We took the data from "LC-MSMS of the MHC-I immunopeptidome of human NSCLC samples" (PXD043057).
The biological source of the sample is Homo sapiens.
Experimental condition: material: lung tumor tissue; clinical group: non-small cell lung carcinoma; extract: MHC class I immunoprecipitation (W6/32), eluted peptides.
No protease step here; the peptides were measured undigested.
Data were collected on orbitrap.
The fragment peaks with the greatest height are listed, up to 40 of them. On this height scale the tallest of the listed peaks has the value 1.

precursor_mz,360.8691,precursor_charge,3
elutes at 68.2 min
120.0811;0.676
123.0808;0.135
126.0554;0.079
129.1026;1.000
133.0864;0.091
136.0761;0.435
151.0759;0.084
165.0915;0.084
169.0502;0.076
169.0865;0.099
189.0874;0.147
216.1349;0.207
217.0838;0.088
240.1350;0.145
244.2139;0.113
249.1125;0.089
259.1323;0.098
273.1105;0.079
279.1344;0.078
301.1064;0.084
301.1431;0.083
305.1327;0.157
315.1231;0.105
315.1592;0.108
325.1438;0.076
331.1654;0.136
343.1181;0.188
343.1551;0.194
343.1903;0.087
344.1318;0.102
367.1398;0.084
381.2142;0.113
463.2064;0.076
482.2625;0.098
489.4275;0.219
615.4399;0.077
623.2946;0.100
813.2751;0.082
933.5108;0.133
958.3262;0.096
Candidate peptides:
- SEEKLISKF	0.75
Fragment matches:
- 120.0811: immonium F
- 189.0874: a2
- 217.0838: b2
- 381.2142: y3